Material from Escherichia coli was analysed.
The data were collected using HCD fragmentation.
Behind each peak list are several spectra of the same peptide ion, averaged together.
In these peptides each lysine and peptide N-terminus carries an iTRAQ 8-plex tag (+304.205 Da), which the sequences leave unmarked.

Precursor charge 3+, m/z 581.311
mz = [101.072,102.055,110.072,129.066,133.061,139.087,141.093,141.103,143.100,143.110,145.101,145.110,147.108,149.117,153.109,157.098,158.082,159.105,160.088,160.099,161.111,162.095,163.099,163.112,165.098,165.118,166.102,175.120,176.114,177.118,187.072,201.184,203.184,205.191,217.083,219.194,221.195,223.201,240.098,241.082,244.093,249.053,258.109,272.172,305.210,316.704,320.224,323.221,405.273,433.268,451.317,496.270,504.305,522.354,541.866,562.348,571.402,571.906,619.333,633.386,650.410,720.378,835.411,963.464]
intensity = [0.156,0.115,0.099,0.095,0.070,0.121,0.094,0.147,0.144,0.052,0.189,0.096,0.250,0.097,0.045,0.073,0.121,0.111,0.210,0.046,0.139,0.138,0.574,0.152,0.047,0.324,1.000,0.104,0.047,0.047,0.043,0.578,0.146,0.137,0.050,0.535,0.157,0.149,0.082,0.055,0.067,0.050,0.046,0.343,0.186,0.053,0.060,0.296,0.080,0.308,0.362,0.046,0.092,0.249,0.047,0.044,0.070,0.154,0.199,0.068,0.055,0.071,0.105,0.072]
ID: QADTN[Deamidated]QEQAK (prob. 0.99)
Molecular formula: C58[13C]14H120N20[15N]2O27 | Calculated mass: 1740.9104 Da | Matched intensity: 21% | Protein: Sec-independent protein translocase protein TatA (tatA, P69428) | Protein positions: 68-77 | Stretches of unproven order: none
Ions assigned: imm(Q) 101.072; imm(E) 102.055; cleaved tag 305.210; a1+ 405.273; b1+ 433.268; y1+ 451.317; b2+ 504.305; y2+ 522.354; b3+ 619.333; y3-NH3+ 633.386; y3+ 650.410; b4+ 720.378; b5+ 835.411; b6+ 963.464